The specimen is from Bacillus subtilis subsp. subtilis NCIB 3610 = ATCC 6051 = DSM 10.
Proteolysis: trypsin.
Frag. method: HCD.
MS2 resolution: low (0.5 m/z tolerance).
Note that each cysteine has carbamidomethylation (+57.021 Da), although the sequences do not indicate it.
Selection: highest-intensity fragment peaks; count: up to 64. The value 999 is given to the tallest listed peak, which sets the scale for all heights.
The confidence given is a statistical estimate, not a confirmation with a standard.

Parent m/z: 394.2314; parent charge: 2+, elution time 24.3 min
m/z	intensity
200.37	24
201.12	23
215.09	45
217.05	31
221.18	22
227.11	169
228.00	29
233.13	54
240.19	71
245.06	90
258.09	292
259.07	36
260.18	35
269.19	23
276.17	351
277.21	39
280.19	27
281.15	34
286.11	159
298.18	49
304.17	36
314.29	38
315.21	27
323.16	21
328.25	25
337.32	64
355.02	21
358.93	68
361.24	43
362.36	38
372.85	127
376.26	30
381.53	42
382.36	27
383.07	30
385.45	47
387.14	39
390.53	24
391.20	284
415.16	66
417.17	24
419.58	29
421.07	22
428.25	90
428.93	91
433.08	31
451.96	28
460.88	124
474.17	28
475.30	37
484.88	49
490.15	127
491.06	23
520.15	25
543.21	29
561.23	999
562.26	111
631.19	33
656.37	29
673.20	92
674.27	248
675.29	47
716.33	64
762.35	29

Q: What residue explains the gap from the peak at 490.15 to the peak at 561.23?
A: The residue matching the gap of 71.08 is alanine (A), residue mass 71.04.

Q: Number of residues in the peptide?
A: Peptide length = 7 residues.

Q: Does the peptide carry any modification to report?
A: No modifications to list.

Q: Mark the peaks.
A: b2 227.11; y2-H2O 258.09; y2 276.17; b3-H2O 280.19; b3 298.18; y3 391.20; y4 490.15; y4 isotope 491.06; y5-H2O 543.21; y5 561.23; y5 isotope 562.26; y6-H2O 656.37; y6 674.27; y6 isotope 675.29

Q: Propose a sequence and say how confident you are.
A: LIAVDEK
Certainty: 99%

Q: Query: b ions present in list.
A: b2 and b3.